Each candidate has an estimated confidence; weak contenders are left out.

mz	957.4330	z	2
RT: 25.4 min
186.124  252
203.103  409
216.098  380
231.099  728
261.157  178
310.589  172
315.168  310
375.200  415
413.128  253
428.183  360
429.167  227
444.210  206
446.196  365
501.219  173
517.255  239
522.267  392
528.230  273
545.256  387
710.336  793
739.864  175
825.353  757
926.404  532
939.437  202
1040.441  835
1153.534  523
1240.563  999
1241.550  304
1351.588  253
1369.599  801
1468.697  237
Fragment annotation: 261.157: y2; 375.200: y3; 522.267: y4; 710.336: y6; 825.353: y7; 926.404: y8; 1040.441: y9; 1153.534: y10; 1240.563: y11; 1369.599: y12; 1468.697: y13; 231.099: b2; 446.196: b4; 545.256: b5; 1351.588: y12-H2O; 428.183: b4-H2O; 429.167: b4-NH3; 528.230: b5-NH3; 203.103: a2; 216.098: int. TN; 315.168: int. TNV; 444.210: int. ETNV
Proposed peptides:
* TETNVESINTN[Deamidated]GMFNNK: 99%
Formula: C78H124N22O32S
Calculated mass: 1912.8473 Da
Precursor mass error: +2.2 ppm
Neutral mass: 1912.851 Da
Order not fixed by the main ion series: T1-E2, T3-N4, G12-M13, N16-K17

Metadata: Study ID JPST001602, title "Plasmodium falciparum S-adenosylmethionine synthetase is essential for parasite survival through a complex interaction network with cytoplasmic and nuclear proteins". Conditions of this sample: organism: Plasmodium falciparum; strain: NF54; extract: streptavidin pull-down of biotinylated proteins; method: nanoLC-MS/MS Orbitrap Exploris 480 DDA positive mode. The digestion used trypsin. The spectra were recorded with HCD fragmentation.